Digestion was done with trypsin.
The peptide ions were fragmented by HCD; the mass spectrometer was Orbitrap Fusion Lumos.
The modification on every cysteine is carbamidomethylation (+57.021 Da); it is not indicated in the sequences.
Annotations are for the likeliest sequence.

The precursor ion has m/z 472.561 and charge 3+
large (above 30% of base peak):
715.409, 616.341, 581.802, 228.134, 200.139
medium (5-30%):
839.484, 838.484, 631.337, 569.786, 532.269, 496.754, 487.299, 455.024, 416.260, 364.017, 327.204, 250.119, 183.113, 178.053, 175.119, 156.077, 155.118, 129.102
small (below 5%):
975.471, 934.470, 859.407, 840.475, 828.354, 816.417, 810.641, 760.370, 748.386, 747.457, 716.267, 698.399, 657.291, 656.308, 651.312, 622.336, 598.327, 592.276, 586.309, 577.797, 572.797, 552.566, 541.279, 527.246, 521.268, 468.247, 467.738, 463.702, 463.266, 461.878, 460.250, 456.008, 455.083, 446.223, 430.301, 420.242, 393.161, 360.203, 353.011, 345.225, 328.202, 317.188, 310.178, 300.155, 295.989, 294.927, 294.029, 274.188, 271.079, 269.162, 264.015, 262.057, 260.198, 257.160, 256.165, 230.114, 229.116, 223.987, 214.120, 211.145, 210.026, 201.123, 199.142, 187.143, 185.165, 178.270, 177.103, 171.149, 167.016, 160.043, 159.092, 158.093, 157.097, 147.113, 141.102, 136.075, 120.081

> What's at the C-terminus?
Arginine (R)

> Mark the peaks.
[(120.081, "F immonium"), (136.075, "Y immonium"), (158.093, "y1-NH3"), (159.092, "W immonium"), (175.119, "y1"), (250.119, "a2"), (317.188, "y5^2"), (467.738, "y7^2"), (532.269, "y8-H2O^2"), (541.279, "y8^2"), (569.786, "y9^2"), (616.341, "y5-NH3"), (651.312, "y10^2"), (748.386, "y6"), (934.470, "y7")]

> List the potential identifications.
* NYGFWDKDKSR, firm, 99%

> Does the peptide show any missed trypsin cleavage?
Yes: after K7 and K9 (2 in all).